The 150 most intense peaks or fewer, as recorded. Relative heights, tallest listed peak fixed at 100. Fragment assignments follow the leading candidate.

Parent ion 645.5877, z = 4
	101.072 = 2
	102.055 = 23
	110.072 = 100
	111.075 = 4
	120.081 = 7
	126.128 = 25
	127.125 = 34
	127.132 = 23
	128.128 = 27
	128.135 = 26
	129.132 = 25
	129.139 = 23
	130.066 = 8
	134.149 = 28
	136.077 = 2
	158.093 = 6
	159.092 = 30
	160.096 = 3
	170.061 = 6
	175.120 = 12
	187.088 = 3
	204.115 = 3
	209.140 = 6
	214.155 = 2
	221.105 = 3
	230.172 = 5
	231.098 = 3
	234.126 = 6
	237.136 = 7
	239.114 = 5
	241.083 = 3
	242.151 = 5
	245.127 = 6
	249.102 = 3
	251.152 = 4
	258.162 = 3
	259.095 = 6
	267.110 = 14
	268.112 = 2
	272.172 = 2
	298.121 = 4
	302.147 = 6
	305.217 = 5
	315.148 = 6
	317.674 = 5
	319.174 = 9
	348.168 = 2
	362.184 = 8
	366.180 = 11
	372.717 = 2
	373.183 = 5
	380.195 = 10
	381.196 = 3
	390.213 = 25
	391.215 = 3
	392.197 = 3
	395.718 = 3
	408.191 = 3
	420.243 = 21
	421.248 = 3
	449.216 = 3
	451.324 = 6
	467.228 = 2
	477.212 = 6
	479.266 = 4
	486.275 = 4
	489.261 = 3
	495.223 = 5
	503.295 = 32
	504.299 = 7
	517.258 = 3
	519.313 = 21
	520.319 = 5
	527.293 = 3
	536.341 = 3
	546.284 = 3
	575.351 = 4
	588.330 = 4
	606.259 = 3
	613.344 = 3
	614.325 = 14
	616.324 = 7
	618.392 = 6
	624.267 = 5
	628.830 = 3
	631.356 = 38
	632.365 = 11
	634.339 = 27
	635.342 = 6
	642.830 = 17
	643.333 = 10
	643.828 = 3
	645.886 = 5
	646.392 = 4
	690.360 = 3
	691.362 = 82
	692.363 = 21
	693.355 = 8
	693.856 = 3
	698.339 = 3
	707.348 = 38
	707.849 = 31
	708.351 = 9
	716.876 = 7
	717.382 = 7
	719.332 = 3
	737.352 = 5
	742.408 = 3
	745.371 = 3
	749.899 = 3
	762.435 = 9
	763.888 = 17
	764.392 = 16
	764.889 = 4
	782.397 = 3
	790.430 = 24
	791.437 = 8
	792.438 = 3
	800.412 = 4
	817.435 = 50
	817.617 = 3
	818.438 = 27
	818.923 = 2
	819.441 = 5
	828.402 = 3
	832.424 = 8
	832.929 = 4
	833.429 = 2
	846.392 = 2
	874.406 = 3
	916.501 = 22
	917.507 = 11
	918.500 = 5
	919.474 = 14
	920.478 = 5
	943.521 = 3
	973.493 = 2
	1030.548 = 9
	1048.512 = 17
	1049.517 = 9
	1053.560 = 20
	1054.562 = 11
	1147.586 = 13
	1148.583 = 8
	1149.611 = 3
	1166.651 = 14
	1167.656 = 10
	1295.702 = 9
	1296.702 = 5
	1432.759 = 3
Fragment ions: 101.072 [Imm-Q] | 102.055 [Imm-E] | 110.072 [Imm-H] | 111.075 [Imm-H 13C] | 126.128 [reporter] | 127.125 [reporter] | 127.132 [reporter] | 128.128 [reporter] | 128.135 [reporter] | 129.132 [reporter] | 129.139 [reporter] | 134.149 [reporter] | 158.093 [y_1-NH3] | 159.092 [Imm-W] | 160.096 [Imm-W 13C] | 175.120 [y_1] | 209.140 [int. VH-CO] | 214.155 [int. QL-CO] | 231.098 [int. EE-CO] | 237.136 [int. VH] | 239.114 [int. HE-CO] | 241.083 [int. EE-H2O] | 242.151 [int. QL] | 245.127 [y_2-NH3] | 249.102 [int. HE-H2O] | 251.152 [int. LH] | 259.095 [int. EE] | 267.110 [int. HE] | 268.112 [int. HE 13C] | 302.147 [y_3-NH3] | 305.217 [tag ion] | 315.148 [int. WQ] | 319.174 [y_3] | 348.168 [int. EVH-H2O] | 362.184 [int. HEL-H2O] | 366.180 [int. EVH] | 373.183 [y_4-NH3] | 380.195 [int. HEL] | 381.196 [int. HEL 13C] | 390.213 [y_4] | 391.215 [y_4 13C] | 420.243 [b_1] | 421.248 [b_1 13C] | 479.266 [int. VHEL] | 486.275 [y_5-NH3] | 495.223 [int. EEVH] | 503.295 [y_5] | 504.299 [y_5 13C] | 517.258 [int. HELH] | 519.313 [b_2] | 520.319 [b_2 13C] | 613.344 [y_6-H2O] | 614.325 [y_6-NH3] | 616.324 [b_3-H2O] | 631.356 [y_6] | 632.365 [y_6 13C] | 634.339 [b_3] | 635.342 [b_3 13C] | 642.830 [b_9++] | 643.333 [b_9++ 13C] | 643.828 [b_9++ 13C2] | 691.362 [b_4] | 692.363 [b_4 13C] | 698.339 [b_10-H2O++] | 707.348 [b_10++] | 707.849 [b_10++ 13C] | 708.351 [b_10++ 13C2] | 716.876 [y_12++] | 717.382 [y_12++ 13C] | 762.435 [a_5] | 763.888 [b_11++] | 764.392 [b_11++ 13C] | 764.889 [b_11++ 13C2] | 790.430 [b_5] | 791.437 [b_5 13C] | 792.438 [b_5 13C2] | 800.412 [y_7-NH3] | 817.435 [y_7] | 818.438 [y_7 13C] | 819.441 [y_7 13C2] | 832.424 [b_12++] | 832.929 [b_12++ 13C] | 833.429 [b_12++ 13C2] | 916.501 [y_8] | 917.507 [y_8 13C] | 919.474 [b_6] | 920.478 [b_6 13C] | 973.493 [y_17++] | 1048.512 [b_7] | 1049.517 [b_7 13C] | 1053.560 [y_9] | 1054.562 [y_9 13C] | 1147.586 [b_8] | 1148.583 [b_8 13C] | 1149.611 [y_10-NH3] | 1166.651 [y_10] | 1167.656 [y_10 13C] | 1295.702 [y_11] | 1296.702 [y_11 13C] | 1432.759 [y_12]
Top candidate: [TMTpro]-DVDGVEEVHELHVWQLAGSR, 0.99
Chemical formula: C107[13C]7H176N30[15N]2O36; Calculated monoisotopic mass: 2578.3101 Da; Mass error: +4.5 ppm; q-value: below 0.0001; Protein: Proton-coupled zinc antiporter SLC30A1 (Slc30a1, Q60738); Observed mass: 2578.322 Da

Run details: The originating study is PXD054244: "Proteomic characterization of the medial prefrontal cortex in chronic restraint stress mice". The origin of the sample is Mus musculus. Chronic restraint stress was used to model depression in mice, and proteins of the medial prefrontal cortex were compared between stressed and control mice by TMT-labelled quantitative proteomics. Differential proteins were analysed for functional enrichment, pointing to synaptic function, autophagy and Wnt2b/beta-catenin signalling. Experimental condition: material: medial prefrontal cortex. Proteins were subjected to digestion with trypsin. The data come from Orbitrap Fusion Lumos.